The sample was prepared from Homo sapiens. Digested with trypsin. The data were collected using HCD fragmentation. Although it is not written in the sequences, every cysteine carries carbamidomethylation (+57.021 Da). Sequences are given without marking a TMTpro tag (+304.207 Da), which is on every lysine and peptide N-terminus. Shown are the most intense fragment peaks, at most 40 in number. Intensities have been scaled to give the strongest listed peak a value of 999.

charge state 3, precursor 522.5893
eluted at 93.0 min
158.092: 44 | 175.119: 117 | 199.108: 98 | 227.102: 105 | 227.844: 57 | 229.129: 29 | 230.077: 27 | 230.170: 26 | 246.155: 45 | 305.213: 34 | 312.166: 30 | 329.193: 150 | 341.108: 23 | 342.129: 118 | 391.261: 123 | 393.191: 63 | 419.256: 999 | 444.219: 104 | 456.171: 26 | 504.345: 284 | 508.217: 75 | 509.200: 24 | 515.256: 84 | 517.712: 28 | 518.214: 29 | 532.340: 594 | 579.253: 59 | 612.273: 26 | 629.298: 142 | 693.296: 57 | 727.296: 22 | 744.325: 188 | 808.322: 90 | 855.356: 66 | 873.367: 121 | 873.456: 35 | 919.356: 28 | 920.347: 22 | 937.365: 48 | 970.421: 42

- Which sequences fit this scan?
  1. NIPEDNADM[Oxidation]AR [almost certain]

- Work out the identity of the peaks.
  y1-NH3 158.092; y1 175.119; int. PE-CO 199.108; int. PE 227.102; y2-NH3 229.129; int. DN 230.077; y2 246.155; tag ion 305.213; y3-CH4SO 329.193; int. PED 342.129; a1 391.261; y3 393.191; b1 419.256; y4-CH4SO 444.219; int. PEDN 456.171; a2 504.345; y4 508.217; y9-NH3++ 509.200; y5-CH4SO 515.256; y9++ 517.712; y9++ isotope 518.214; b2 532.340; y5 579.253; y6-CH4SO 629.298; y6 693.296; y7-CH4SO 744.325; y7 808.322; y8-CH4SO 873.367; b5 873.456; y8-H2O 919.356; y8 937.365; y9-CH4SO 970.421